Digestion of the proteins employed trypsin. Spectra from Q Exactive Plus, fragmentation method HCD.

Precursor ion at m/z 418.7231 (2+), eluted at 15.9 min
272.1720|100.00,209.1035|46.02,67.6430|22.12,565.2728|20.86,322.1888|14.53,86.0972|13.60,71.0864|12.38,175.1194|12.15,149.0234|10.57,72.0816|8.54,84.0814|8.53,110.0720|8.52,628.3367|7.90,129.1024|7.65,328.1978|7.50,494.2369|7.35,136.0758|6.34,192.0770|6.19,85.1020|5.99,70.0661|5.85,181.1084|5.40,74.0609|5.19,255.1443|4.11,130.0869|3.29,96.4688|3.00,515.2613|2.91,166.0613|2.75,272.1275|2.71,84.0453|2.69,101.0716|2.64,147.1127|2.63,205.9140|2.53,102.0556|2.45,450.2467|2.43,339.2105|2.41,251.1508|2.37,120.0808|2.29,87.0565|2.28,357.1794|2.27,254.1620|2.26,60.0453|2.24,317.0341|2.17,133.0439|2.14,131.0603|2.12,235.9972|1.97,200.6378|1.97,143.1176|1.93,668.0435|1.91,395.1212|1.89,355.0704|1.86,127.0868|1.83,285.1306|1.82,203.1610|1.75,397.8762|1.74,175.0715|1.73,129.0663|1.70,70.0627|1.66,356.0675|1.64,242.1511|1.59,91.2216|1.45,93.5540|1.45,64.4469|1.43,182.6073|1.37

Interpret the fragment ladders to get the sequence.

A precursor at m/z 418.7231 with charge 2+ means a neutral mass of 835.432 Da.

The y-ion series, read from the C-terminus, with a start of 19.018 (water plus a proton):
y1 175.1194: +156.1016 = R
y2 272.1720: +97.0526 = P
y4 515.2613: +243.0893 = a gap that may be D + Q, or E + N, or G + W (this step gives no order)
y5 628.3367: +113.0754 = L/I
From the final y ion to the whole peptide (MH+): 208.10 = a gap that may be A + H (this step gives no order)

Starting from a proton (1.007), the b series reads from the N-terminus:
b2 209.1035: +208.0962 = a gap that may be A + H (this step gives no order)
b3 322.1888: +113.0853 = L/I
b4 450.2467: +128.0579 = Q
b5 565.2728: +115.0261 = D
From the final b ion to the full peptide (MH+, water subtracted): 253.16 = a gap that may be P + R (this step gives no order)

Putting the steps together: (208.0962 Da)LQDPR. This is not a full sequence. L = Leu or Ile.

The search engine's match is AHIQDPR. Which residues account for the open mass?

208.0962: AH, 208.096 by calculation
Its calculated mass is 835.430 Da, and the precursor gives 835.432.

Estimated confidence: high
Identified fragments: 70.0661: Imm-P | 84.0453: Imm-Q-NH3 | 86.0972: Imm-L/I | 101.0716: Imm-Q | 110.0720: Imm-H | 175.1194: y1 | 181.1084: a2 | 209.1035: b2 | 242.1511: IQ internal | 251.1508: HI internal | 254.1620: y2-H2O | 255.1443: y2-NH3 | 272.1720: y2 | 322.1888: b3 | 357.1794: IQD internal | 450.2467: b4 | 494.2369: HIQD internal | 515.2613: y4 | 565.2728: b5 | 628.3367: y5